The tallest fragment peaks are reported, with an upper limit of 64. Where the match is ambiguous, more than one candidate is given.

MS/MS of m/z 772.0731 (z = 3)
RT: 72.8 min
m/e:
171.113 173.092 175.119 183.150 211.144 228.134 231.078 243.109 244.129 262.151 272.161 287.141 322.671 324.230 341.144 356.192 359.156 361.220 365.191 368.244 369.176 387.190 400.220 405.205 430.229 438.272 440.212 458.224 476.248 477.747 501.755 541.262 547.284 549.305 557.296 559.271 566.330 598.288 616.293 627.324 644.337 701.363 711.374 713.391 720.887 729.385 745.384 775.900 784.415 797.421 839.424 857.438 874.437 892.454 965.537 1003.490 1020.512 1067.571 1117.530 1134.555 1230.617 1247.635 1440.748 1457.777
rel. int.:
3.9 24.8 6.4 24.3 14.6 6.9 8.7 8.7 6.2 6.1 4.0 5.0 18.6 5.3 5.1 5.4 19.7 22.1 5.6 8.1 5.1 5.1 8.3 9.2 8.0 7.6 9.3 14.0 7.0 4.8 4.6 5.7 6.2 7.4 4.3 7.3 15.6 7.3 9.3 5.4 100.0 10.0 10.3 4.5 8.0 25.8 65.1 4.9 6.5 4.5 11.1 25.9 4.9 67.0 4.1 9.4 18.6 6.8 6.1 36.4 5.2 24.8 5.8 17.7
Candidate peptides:
* TAADVTGLQPILNQFTPAN(+0.98)VSR, 99%
Mods: deamidation on N19
Chemical formula: C101H164N28O34
Theoretical neutral mass: 2313.1965 Da
Precursor mass error: +0.4 ppm
Intensity explained: 88%
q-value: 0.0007
Neutral mass: 2313.197 Da
Fragment ions: y(6) 644.34, y(8) 892.45, y(7) 745.38, y(10) 1134.56, b(9) 857.44, b(8) 729.39, b(2) 173.09, y(11) 1247.64, internal PI-CO 183.15, y(3) 361.22, b(4) 359.16, y(6)++ 322.67, y(9) 1020.51, y(13) 1457.78, internal PILNQ 566.33, internal PI 211.14, b(5) 458.22, b(9)-H2O 839.42, b(8)-H2O 711.37, y(9)-NH3 1003.49, b(7) 616.29, b(5)-H2O 440.21, internal NQ 243.11, internal TGLQ 400.22, a(5) 430.23, internal PILN 438.27, b(6) 559.27, b(7)-H2O 598.29, y(4) 476.25, internal LN 228.13, b(11) 1067.57, y(14)-H2O++ 784.42, y(1) 175.12, b(3) 244.13, y(5) 547.28, y(10)-NH3 1117.53, y(2) 262.15, y(13)-NH3 1440.75, b(6)-H2O 541.26, internal LNQ 356.19, internal PIL 324.23, y(11)-NH3 1230.62, internal ADVT 387.19, b(4)-H2O 341.14, y(8)-H2O 874.44, y(9)-H2O++ 501.76, internal TGL 272.16, internal GL 171.11

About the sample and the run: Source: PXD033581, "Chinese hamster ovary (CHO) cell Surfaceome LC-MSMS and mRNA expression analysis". Sample species: Cricetulus griseus. Cleavage enzyme: trypsin. The mass spectrometer used for acquisition was Q Exactive HF-X.